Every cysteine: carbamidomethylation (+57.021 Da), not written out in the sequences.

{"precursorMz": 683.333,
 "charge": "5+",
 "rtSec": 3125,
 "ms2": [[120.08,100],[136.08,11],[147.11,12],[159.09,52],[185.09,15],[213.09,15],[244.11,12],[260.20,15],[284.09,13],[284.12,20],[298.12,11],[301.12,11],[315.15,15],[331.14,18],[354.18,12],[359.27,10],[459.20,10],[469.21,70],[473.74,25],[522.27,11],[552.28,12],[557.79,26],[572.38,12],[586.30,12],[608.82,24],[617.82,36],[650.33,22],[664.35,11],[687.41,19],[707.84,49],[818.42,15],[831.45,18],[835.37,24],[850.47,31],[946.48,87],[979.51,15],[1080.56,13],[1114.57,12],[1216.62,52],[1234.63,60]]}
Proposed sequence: DPAGLQHVQPAGQDFSASGWQPGTEYDNVVLK with an M+1 precursor
Estimated probability: 90%
Molecular formula: C151H223N41O50
Calculated mass: 3410.6167 Da
Cleavages seen: 18 of 31
Protein: Docking protein 2 (DOK2, O60496)
Protein positions: 377-408
Species: Homo sapiens
Precursor neutral mass: 3411.629 Da (M+1 peak)
Residues the ladder does not order: D1-P2, G4-V8, F15-Q21, P22-G23, N28-V29
Matched peaks: 147.11 y1, 260.20 y2, 359.27 y3, 572.38 y5, 687.41 y6, 850.47 y7, 979.51 y8, 1080.56 y9, 1234.63 y11, 617.82 y11++, 213.09 b2, 284.12 b3, 818.42 b8, 946.48 b9, 473.74 b9++, 522.27 b10++, 1114.57 b11, 557.79 b11++, 586.30 b12++, 650.33 b13++, 707.84 b14++, 1216.62 y11-H2O, 608.82 y11-H2O++, 185.09 a2, 301.12 internal GQD, 315.15 internal WQ, 331.14 internal SGW, 354.18 internal QPAG, 459.20 internal SGWQ, 469.21 internal PAGQD, 120.08 imm. F, 136.08 imm. Y, 159.09 imm. W

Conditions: Species sampled: Homo sapiens. Proteins were subjected to digestion with trypsin. These are HCD spectra.